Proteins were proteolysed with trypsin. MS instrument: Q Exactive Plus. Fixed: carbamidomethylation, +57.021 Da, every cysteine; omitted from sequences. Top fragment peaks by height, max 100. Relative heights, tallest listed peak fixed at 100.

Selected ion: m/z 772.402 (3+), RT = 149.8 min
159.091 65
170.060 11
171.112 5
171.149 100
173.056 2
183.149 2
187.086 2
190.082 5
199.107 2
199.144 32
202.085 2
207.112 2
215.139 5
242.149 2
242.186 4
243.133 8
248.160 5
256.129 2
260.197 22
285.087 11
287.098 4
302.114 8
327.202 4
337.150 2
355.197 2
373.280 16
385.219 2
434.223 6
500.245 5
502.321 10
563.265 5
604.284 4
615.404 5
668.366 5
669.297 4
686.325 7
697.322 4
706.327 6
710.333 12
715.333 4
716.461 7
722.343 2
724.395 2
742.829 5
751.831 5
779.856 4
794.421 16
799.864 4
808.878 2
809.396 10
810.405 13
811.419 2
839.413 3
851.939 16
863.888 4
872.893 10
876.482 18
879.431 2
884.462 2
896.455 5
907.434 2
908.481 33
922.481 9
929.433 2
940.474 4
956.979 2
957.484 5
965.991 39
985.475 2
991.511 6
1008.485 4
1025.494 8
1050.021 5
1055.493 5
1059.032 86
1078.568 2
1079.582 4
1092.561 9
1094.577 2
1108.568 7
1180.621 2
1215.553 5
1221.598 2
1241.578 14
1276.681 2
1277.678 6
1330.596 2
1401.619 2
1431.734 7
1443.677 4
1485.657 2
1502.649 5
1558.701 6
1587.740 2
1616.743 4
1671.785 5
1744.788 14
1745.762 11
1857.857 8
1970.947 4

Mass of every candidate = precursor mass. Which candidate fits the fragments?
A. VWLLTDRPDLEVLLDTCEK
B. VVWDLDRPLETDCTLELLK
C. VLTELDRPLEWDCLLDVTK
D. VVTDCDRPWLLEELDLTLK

Select B (VVWDLDRPLETDCTLELLK). Tally of matched b and y ions: 2 for A, 21 for B, 2 for C and 4 for D.

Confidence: confident, 99%
Peak identities: y2+ (260.197) | y3+ (373.280) | y4+ (502.321) | y5+ (615.404) | y6+ (716.461) | y7+ (876.482) | y8+ (991.511) | y9+ (1092.561) | y10+ (1221.598) | y12+ (1431.734) | y13++ (794.421) | y14++ (851.939) | y15++ (908.481) | y16++ (965.991) | y17++ (1059.032) | y18++ (1108.568) | b2+ (199.144) | b3+ (385.219) | b4+ (500.245) | b7+ (884.462) | b15++ (907.434) | y2-H2O+ (242.186) | y16-H2O++ (956.979) | y16-NH3++ (957.484) | y17-H2O++ (1050.021) | b7-NH3++ (434.223) | a2+ (171.149) | int(TL) (215.139) | int(LE) (243.133) | int(WD) (302.114) | imm(W) (159.091)
Likely co-fragmented peptide: DGNDYSLGLTPTGVLVFEGETK, charge 3, m/z 771.38; its peaks: b2+ (173.056) | y2+ (248.160) | b3+ (287.098) | y5+ (563.265) | y6+ (710.333) | y8+ (922.481) | y10+ (1078.568) | y12+ (1276.681)